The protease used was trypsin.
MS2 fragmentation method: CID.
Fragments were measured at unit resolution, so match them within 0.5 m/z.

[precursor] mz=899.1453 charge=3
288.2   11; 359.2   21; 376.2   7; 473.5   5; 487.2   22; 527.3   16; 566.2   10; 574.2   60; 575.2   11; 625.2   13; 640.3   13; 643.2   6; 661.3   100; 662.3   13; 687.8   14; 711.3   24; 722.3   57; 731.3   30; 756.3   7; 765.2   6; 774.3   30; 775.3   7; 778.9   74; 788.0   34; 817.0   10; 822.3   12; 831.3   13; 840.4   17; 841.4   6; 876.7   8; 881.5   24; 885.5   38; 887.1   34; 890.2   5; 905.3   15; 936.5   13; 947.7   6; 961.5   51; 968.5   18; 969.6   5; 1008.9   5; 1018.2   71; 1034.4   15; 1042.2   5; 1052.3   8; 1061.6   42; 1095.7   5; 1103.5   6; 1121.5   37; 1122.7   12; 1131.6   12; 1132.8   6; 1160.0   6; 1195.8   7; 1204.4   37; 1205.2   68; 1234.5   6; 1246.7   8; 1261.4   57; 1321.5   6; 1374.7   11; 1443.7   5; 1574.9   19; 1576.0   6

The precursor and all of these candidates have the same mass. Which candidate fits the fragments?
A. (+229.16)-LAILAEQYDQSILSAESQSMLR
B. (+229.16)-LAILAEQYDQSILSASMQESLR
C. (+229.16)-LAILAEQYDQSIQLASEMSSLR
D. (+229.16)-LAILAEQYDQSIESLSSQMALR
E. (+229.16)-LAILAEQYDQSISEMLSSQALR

The answer is E. The b and y ions that match come to 15 for A, 15 for B, 15 for C, 16 for D and 20 for E.

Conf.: 99%
Ion assignments: y2 288.2, y3 359.2, y4 487.2, b3 527.3, b8 2+ 566.2, y5 574.2, y5 13C 575.2, b4 640.3, y6-H2O 643.2, y6 661.3, y6 13C 662.3, b10 2+ 687.8, b5 711.3, b11-H2O 2+ 722.3, b11 2+ 731.3, y7-H2O 756.3, y7 774.3, y7 13C 775.3, b12-H2O 2+ 778.9, b12 2+ 788.0, b13-H2O 2+ or b6-H2O 822.3, b13 2+ 831.3, b6 840.4, b6 13C 841.4, b14-H2O 2+ 887.1, y8 905.3, b15 2+ 961.5, b7 968.5, b7 13C 969.6, b16-H2O 2+ 1008.9, b16 2+ 1018.2, y9 1034.4, b17 2+ 1061.6, y10-H2O 1103.5, y10 1121.5, y10 13C 1122.7, b8 1131.6, b8 13C 1132.8, b19-H2O 2+ 1160.0, b20 2+ 1204.4, y11 1234.5, b9 1246.7, b21 2+ 1261.4, y12 1321.5, b10 1374.7, b11-H2O 1443.7